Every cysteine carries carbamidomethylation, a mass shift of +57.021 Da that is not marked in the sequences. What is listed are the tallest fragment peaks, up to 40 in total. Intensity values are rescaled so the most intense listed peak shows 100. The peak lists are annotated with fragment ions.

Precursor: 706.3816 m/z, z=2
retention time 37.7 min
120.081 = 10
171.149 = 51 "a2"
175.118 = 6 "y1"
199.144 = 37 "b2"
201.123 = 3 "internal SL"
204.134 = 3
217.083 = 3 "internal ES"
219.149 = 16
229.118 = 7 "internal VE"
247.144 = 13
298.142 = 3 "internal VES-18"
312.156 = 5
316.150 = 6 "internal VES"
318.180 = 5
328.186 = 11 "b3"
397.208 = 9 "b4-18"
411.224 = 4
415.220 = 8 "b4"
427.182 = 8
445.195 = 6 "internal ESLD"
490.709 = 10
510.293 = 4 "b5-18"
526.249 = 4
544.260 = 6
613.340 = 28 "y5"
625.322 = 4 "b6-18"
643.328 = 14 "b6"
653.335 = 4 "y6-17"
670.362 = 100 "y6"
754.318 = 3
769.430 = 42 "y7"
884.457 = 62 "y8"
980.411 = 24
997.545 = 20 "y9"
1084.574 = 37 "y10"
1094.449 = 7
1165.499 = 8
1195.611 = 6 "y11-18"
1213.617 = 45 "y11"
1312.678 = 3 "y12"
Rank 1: VVESLDVGPNQVR
Confidence in the match: firm, 99%
Runners-up: none
Error: +1.4 ppm | Explained intensity: 81% | Cleavages seen: 9 of 12 | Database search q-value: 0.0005 | Order not fixed by the main ion series: P9-V12
Probably mixed in: VFANPEDCAGFGK [z=2] - 204.13 = y2 | 247.14 = b2 | 318.18 = b3 | 754.32 = y7 | 980.41 = y9 | 1094.45 = y10 | 1165.50 = y11

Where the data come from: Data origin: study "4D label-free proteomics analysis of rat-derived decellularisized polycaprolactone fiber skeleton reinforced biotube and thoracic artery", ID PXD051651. Source organism: Rattus norvegicus. The sample: material: decellularized polycaprolactone fiber reinforced biotube. The digest was prepared with trypsin. Tandem mass spectra were obtained on Orbitrap Fusion by means of HCD fragmentation.